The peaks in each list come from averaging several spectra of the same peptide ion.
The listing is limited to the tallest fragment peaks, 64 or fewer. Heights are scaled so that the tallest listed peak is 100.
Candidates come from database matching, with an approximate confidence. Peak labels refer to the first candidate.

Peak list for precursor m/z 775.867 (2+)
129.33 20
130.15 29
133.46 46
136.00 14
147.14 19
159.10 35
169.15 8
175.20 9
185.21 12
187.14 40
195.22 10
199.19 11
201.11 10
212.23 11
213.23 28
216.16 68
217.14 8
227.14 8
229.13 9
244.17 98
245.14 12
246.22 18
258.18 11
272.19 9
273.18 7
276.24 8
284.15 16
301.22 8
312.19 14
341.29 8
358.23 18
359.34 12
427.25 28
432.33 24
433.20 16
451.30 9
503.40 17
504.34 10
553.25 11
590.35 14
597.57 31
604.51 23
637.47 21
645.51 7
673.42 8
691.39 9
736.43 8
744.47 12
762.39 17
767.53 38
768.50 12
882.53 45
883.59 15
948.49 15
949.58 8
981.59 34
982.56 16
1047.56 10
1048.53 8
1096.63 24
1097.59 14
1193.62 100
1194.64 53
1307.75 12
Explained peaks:
130.15: y1-NH3
136.00: immonium Y
147.14: y1
159.10: immonium W
216.16: a2
229.13: y2-NH3
244.17: b2
246.22: y2
341.29: b3-NH3
358.23: b3
427.25: a4
432.33: y3
503.40: y4
553.25: b5-NH3
597.57: y10^2
604.51: y5
645.51: y11-H2O^2
767.53: y6
768.50: y6+i
882.53: y7
883.59: y7+i
981.59: y8
982.56: y8+i
1048.53: b9
1096.63: y9
1097.59: y9+i
1193.62: y10
1194.64: y10+i
1307.75: y11
Hits:
1. GWNPDVDYTAWVK	99%
Mods: none; Molecular formula: C73H99N17O21; Theoretical neutral mass: 1549.7201 Da; Bonds covered: 11 of 12; Order taken from the database: G1-W2

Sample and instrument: The sample under study is from Zea mays. How were the ions fragmented? By HCD. Low-resolution MS/MS; allow 0.5 m/z on fragment masses.